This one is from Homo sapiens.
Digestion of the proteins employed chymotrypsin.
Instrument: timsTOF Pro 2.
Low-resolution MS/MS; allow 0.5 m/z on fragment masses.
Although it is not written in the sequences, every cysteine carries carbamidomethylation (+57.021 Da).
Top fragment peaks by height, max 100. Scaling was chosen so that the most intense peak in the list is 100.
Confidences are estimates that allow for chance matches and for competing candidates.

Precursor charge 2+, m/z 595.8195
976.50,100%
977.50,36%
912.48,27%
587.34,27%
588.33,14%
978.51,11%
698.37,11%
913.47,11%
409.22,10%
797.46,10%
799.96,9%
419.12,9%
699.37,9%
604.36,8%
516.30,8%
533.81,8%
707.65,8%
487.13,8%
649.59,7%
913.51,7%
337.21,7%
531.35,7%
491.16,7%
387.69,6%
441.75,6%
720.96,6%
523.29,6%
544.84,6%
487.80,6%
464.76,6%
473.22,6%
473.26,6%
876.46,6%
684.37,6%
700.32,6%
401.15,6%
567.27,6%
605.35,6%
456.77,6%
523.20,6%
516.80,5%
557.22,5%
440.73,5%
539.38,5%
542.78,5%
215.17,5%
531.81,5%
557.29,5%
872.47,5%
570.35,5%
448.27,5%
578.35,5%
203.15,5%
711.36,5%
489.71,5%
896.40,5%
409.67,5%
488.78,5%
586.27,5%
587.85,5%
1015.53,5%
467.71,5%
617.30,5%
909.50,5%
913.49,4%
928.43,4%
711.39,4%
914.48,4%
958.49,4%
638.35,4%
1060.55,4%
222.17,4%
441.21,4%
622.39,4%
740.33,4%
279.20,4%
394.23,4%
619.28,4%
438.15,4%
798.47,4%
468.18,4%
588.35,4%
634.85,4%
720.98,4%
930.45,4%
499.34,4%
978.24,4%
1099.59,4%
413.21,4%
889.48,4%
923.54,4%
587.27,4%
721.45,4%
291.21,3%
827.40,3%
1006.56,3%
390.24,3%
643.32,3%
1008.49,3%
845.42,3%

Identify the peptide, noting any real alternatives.
1) TLSERPLDFL - 90%

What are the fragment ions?
b2 (215.17) | y2 (279.20) | y3 (394.23) | b4-H2O (413.21) | b5-NH3 (570.35) | b5 (587.34) | y5 (604.36) | b6 (684.37) | b7 (797.46) | b7 13C (798.47) | y7-NH3 (872.47) | y7 (889.48) | b8 (912.48) | b8 13C (913.47) | y8-H2O (958.49) | y8 (976.50) | y8 13C (977.50)